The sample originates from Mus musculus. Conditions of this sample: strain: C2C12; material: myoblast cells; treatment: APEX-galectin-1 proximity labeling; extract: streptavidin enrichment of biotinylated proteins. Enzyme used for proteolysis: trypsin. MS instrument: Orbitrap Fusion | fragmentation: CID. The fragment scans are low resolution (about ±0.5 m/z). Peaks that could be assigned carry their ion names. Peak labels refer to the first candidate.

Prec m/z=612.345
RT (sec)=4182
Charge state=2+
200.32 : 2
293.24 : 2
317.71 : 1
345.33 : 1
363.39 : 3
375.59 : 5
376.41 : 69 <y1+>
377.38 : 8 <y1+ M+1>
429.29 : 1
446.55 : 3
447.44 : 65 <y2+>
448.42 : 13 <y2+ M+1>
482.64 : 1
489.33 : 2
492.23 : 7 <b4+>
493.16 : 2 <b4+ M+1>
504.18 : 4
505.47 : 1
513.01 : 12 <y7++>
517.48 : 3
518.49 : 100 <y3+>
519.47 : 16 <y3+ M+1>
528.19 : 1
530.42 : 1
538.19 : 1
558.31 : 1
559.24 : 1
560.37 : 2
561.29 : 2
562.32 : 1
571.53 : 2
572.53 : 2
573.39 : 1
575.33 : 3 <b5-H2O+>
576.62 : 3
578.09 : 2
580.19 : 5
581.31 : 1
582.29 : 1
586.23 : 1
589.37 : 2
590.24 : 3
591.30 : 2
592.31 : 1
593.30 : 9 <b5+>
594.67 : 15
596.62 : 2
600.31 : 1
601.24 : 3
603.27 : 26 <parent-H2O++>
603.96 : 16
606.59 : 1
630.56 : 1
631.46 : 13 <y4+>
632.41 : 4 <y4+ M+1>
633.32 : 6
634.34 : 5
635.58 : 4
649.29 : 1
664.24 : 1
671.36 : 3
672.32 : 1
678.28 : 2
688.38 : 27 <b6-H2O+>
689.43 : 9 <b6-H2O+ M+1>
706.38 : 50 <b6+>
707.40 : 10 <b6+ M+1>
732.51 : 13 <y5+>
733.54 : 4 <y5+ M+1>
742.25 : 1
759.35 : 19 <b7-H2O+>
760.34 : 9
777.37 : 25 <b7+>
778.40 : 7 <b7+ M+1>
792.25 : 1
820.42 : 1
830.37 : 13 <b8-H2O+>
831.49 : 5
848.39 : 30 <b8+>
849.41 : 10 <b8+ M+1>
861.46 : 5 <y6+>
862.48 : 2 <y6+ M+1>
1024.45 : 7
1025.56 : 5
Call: AQYETIAAK[+229.1629] (99%)
Modifications: a TMT 6/10/11-plex tag on K9
Formula: C52[13C]4H91N12[15N]O17
Calculated mass: 1222.6760 Da
Explained intensity: 78%
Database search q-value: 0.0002
From protein: Desmin (Des, P31001)
Organism: Mus musculus
Order not shown by the fragments: A1-Q2